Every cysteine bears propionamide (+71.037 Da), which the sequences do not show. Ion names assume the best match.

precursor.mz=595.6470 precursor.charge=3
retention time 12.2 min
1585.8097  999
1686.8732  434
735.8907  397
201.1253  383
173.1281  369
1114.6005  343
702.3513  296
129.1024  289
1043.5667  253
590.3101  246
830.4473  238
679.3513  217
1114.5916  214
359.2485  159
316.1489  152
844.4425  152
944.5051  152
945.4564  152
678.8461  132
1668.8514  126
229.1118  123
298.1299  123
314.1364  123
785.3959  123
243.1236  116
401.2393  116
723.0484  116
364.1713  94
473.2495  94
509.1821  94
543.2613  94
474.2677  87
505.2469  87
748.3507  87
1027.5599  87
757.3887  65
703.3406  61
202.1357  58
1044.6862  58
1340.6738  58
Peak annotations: 173.13 a2 | 201.13 b2 | 316.15 b3 | 474.27 y4 | 590.31 b11-H2O(2+) | 678.85 y12(2+) | 679.35 y12(2+) M+1 | 702.35 y6 | 830.45 y7 | 944.51 y8 | 1043.57 y9 | 1114.60 y10 | 1668.85 y15-NH3
Match: VTDLNQAVNKNNDALR
ID confidence: 99%
Also possible: -
Explained intensity: 40%; Neutral mass: 1783.919 Da; Stretches of unproven order: V1-T2, N5-Q6, D13-R16

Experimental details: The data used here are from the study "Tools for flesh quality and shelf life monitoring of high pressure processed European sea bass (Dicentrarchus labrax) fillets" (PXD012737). Material from Dicentrarchus labrax was analysed. The study tests how high pressure processing (600 MPa, 25 °C, 5 min) affects the quality and shelf life of European sea bass fillets stored at 2 °C, compared with unprocessed control fillets. Label-free SWATH-MS proteomics was run on pooled myofibrillar and sarcoplasmic protein extracts from control and processed fillets after short-term and long-term storage. Experimental condition: run type: pooled QC. Digestion was done with trypsin. The spectra were recorded on TripleTOF 5600.